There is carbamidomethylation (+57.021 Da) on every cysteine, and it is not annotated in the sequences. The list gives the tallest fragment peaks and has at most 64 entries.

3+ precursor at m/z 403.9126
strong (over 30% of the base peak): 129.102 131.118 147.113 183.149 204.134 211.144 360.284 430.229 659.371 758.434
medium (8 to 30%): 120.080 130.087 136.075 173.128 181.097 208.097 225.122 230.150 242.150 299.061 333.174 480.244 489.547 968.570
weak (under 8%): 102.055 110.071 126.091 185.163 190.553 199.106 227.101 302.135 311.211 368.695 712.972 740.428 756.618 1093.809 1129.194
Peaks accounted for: 147.113 [y1+ +K]; 204.134 [y2+ +G]; 333.174 [y3+ +E]; 430.229 [y4+ +P]; 659.371 [y6+ +TK]; 758.434 [y7+ +V]; 968.570 [y9+ +PL]; 242.150 [b2+ +LQ]; 129.102 [y1-H2O+]; 130.087 [y1-NH3+]; 740.428 [y7-H2O+]; 225.122 [b2-NH3+]; 311.211 [a3+]; 102.055 [Imm-E]
Match: LQPLVTKPEGK
P(correct): 99%
Other contenders: nothing close
Modifications: none | Precursor mass error: +2.6 ppm | Matched intensity: 45% | Bonds covered: 7 of 10 | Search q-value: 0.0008 | Observed mass: 1208.716 Da

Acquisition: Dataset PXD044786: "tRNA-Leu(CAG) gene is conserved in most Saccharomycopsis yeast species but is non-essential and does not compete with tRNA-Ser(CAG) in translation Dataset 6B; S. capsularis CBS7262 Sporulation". Sample species: Saccharomycopsis capsularis. The study asks whether the tRNA-Leu(CAG) gene retained in Saccharomycopsis yeasts is used in translation, which would give Leu at CUG codons instead of the usual Ser. This dataset holds proteomes of sporulating Saccharomycopsis capsularis strain CBS7262 cells, analysed as fractionated peptides or whole cell lysate, to check the amino acid decoded at CUG sites. The proteins underwent trypsin digestion. Spectrometer: Q Exactive. Note that fragments of known charge are reported as if singly charged.